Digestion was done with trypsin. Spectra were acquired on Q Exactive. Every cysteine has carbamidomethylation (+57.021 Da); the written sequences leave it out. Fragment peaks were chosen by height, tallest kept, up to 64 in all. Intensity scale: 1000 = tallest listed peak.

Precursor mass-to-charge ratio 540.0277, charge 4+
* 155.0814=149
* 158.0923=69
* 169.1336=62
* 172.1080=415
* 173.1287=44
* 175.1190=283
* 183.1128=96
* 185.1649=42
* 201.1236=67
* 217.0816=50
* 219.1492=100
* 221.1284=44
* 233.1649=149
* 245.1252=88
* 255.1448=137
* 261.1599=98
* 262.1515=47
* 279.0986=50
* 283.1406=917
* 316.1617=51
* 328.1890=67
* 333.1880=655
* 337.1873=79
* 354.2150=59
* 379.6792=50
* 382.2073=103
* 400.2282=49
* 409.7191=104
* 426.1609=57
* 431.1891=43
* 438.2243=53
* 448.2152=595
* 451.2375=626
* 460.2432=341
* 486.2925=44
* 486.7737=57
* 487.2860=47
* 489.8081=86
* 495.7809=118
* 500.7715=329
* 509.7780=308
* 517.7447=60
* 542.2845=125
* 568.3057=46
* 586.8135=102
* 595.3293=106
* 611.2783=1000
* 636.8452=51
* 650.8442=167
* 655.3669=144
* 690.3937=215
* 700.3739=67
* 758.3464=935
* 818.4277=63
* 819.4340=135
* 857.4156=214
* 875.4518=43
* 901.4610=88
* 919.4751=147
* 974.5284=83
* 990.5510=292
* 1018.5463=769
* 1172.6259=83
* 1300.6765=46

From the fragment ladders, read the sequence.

Converting the precursor at m/z 540.0277 (4+) to neutral mass gives 2156.082 Da.

From a start of water plus a proton (19.018), the y ions read from the C-terminal end:
y1 175.1190: +156.1012 = R
y2 262.1515: +87.0325 = S
y3 333.1880: +71.0365 = A
y4 448.2152: +115.0272 = D
y5 611.2783: +163.0631 = Y
y6 758.3464: +147.0681 = F
y7 857.4156: +99.0692 = V
MH+ exceeds the last y ion by 1299.67, corresponding to a gap, left open

For the b series, read from the N-terminus and start from a proton (1.007):
b(n) 542.2845: +541.2772 = a gap, left open
b(n) 655.3669: +113.0824 = L/I
b(n) 818.4277: +163.0608 = Y
b(n) 919.4751: +101.0474 = T
b(n) 1018.5463: +99.0712 = V
b(n) 1172.6259: +154.0796 = tentatively G + P, order unknown
b(n) 1300.6765: +128.0506 = Q

Partial sequence: [541.2772]LYTV[154.0796]QVFYDASR. Each L may be isoleucine.

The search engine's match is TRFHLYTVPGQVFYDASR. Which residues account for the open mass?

TRFH weighs 541.276, for the gap of 541.2772.
PG weighs 154.074, for the gap of 154.0796.
The peptide's calculated mass is 2156.080 Da.

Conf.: almost certain, 99%
Labelled peaks: y5 = 611.28, y6 = 758.35, int(PGQ) = 283.14, b8 = 1018.55, y3 = 333.19, b7-H2O++ = 451.24, y4 = 448.22, b7++ = 460.24, b8-H2O++ = 500.77, b8++ = 509.78, a8 = 990.55, y1 = 175.12, y7 = 857.42, b11++ = 650.84, int(PG) = 155.08, b7 = 919.48, b5 = 655.37, b4 = 542.28, b6++ = 409.72, int(VPGQ) = 382.21, b10++ = 586.81, int(TV-H2O) = 183.11, b7-H2O = 901.46, y2-NH3 = 245.13, b10 = 1172.63, y1-NH3 = 158.09, int(TV) = 201.12, b5++ = 328.19, b12++ = 700.37, b6 = 818.43, y3-NH3 = 316.16, y6++ = 379.68, int(YD) = 279.10, y2 = 262.15, b11 = 1300.68, int(TV-CO) = 173.13, y4-NH3 = 431.19